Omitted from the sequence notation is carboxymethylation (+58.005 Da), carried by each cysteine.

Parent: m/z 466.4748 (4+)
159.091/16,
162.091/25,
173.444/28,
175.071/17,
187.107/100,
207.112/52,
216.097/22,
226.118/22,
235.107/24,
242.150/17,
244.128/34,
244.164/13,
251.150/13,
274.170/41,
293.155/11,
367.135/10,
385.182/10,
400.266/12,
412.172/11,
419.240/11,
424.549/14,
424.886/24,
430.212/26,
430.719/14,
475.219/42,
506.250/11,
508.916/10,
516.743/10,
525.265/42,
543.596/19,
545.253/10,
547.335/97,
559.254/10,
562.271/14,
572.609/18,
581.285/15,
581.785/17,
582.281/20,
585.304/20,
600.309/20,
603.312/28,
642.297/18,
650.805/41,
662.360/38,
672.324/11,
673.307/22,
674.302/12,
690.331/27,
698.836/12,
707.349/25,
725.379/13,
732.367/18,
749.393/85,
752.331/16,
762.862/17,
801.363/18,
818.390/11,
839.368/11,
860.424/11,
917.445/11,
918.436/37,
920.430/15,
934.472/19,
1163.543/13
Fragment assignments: 244.16 is y2 +PK, 400.27 is y3 +R, 547.34 is y4 +F, 274.17 is y4^2, 662.36 is y5 +D, 749.39 is y6 +S, 293.16 is y7^3 +Q, 934.47 is y8 +G, 1163.54 is y10 +NN(+0.98), 582.28 is y10^2, 650.81 is y11^2 +H, 707.35 is y12^2 +I, 543.60 is y14^3 +SQ, 572.61 is y15^3 +S, 235.11 is b2 +FS, 732.37 is y6-NH3, 860.42 is y7-NH3, 430.72 is y7-NH3^2, 917.45 is y8-NH3, 516.74 is y9-NH3^2, 642.30 is y11-NH3^2, 698.84 is y12-NH3^2, 762.86 is y13-NH3^2, 801.36 is b14-H2O^2, 207.11 is a2, 175.07 is int SS, 216.10 is int SQ, 242.15 is int QI, 251.15 is int IH, 367.14 is int HNN(+0.98)
Ranked matches:
- FSSQIHNN(+0.98)GQSDFRPK	very likely, 85%
- FSSQIHN(+0.98)NGQSDFRPK	long shot, 15%
Localization is not certain.
PTMs: deamidation on N8
Formula: C80H119N25O27
Precursor mass error: -0.3 ppm
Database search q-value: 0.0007
Neutral mass: 1861.870 Da
Order taken from the database: S3-Q4, N7-N8, P15-K16

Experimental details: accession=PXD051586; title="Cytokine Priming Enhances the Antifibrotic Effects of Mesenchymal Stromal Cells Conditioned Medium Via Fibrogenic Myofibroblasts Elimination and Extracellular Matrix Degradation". This sample is of Homo sapiens origin. The study tests whether conditioned medium from human adipose-derived mesenchymal stromal cells promotes fibrosis resolution in vitro, and whether cytokine priming of the cells enhances this effect. The secreted proteome of resting and cytokine-primed stromal cell conditioned medium from four donors was profiled by label-free LC-MS/MS. Protease: trypsin. The mass spectrometer used for acquisition was Orbitrap Fusion.